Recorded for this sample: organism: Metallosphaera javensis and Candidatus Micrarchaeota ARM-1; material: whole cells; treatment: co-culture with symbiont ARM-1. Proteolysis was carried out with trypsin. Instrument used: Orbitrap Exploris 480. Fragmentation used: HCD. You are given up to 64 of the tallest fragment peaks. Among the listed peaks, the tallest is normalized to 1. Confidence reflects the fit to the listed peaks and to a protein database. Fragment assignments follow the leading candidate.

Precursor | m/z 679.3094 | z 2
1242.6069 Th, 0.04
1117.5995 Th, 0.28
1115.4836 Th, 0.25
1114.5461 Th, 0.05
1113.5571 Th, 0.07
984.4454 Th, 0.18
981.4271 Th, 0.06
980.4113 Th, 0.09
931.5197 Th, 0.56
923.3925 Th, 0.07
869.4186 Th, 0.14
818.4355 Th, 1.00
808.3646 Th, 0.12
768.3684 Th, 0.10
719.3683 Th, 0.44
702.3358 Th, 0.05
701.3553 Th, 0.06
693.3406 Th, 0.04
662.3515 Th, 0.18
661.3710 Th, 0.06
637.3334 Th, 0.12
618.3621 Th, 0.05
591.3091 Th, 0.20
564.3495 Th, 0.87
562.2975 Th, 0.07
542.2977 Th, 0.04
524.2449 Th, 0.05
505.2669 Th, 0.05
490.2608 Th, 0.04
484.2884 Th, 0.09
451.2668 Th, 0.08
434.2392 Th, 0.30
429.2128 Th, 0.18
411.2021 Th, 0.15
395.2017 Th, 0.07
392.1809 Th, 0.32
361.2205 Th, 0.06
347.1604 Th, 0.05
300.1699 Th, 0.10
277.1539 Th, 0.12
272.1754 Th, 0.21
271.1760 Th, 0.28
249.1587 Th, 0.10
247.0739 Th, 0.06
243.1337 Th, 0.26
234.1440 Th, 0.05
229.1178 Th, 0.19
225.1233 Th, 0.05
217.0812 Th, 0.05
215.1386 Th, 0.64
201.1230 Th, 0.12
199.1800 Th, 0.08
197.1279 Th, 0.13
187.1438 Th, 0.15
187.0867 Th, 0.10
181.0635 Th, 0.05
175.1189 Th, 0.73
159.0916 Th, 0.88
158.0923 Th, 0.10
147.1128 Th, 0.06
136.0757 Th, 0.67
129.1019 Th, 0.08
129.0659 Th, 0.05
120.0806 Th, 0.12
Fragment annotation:
* 175.1189 = y(1) +R
* 395.2017 = y(3) +GY
* 524.2449 = y(4) +Q[Deamidated]
* 637.3334 = y(5) +L
* 768.3684 = y(6) +M
* 869.4186 = y(7) +T
* 984.4454 = y(8) +D
* 1115.4836 = y(9) +M
* 243.1337 = b(2) +EI
* 158.0923 = y(1)-17
* 225.1233 = b(2)-18
* 215.1386 = a(2)
* 136.0757 = imm(Y)
Peptide candidates:
  EIMDTMLQ[Deamidated]GYR (confidence 99%)
Share of listed intensity explained: 28%; Backbone bonds with an ion: 8 of 10; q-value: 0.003; Order taken from the database: E1-I2, G9-Y10